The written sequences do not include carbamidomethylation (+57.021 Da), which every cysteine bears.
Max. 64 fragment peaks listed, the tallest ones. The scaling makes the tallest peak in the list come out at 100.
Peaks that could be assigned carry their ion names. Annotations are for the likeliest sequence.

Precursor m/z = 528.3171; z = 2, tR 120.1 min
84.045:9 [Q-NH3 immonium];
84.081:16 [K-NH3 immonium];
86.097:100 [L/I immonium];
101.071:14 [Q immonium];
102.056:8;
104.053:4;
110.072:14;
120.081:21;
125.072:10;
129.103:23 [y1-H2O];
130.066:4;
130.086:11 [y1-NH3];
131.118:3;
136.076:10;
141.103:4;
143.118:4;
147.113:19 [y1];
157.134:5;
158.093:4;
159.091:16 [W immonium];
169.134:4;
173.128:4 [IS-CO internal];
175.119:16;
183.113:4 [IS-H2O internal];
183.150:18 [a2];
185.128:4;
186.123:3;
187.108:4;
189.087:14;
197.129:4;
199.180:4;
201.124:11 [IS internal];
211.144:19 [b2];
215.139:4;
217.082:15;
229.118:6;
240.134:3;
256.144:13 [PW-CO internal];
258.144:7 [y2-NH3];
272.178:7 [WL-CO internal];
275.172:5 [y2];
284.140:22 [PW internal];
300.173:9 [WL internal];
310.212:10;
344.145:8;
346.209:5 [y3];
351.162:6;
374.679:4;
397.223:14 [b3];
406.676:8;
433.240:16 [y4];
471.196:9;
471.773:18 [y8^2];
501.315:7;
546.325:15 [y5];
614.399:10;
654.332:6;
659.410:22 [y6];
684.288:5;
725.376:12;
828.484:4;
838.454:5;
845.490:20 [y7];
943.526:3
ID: LPWLISAQK - 99%
Calculated mass: 1054.6175 Da
Backbone bonds with an ion: 8 of 8
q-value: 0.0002
Protein match: Prolyl Carboxy Peptidase like (pcp-4, Q9GRV9)
Residues: 602-610
Taxon: Caenorhabditis elegans
Observed mass: 1054.620 Da
Probably co-isolated: LDDVIAALAR, 2+, precursor 528.81. Ions: 175.119 = y1, 229.118 = b2, 344.145 = b3, 501.315 = y5, 614.399 = y6, 943.526 = y9

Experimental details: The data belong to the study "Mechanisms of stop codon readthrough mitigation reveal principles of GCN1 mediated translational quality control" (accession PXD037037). Organisms in this study: Caenorhabditis elegans and Homo sapiens. enzyme=trypsin. Instrument used: Q Exactive HF. Fragmentation used: HCD.